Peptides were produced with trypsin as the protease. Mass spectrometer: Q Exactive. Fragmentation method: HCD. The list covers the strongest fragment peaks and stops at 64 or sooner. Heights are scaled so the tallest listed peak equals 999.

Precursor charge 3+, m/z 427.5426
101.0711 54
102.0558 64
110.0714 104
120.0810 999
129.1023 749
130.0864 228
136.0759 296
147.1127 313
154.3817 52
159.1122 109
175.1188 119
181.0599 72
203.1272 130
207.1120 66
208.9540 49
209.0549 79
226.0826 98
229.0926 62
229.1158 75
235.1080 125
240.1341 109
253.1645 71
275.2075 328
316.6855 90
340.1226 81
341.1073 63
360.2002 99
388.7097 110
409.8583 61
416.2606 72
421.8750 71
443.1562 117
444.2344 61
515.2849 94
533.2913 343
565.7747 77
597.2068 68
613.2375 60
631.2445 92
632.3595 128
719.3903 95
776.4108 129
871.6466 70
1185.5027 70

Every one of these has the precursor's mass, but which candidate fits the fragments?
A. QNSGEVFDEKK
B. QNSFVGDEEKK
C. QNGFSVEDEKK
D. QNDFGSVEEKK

D
Matched b and y ion counts: 2 for A, 3 for B, 2 for C and 9 for D.

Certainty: near certain, 99%
Ions assigned: Imm-F 120.0810, y(1)-H2O 129.1023, y(4) 533.2913, y(2) 275.2075, y(1) 147.1127, y(1)-NH3 130.0864, y(7) 776.4108, y(5) 632.3595, y(7)^2+ 388.7097, y(6)^2+ 360.2002, b(2)-NH3 226.0826, y(6) 719.3903, y(4)-H2O 515.2849, b(6)-H2O 631.2445, y(5)^2+ 316.6855, b(3)-H2O 340.1226, internal-VE 229.1158, Imm-E 102.0558, b(3)-NH3 341.1073, a(1) 101.0711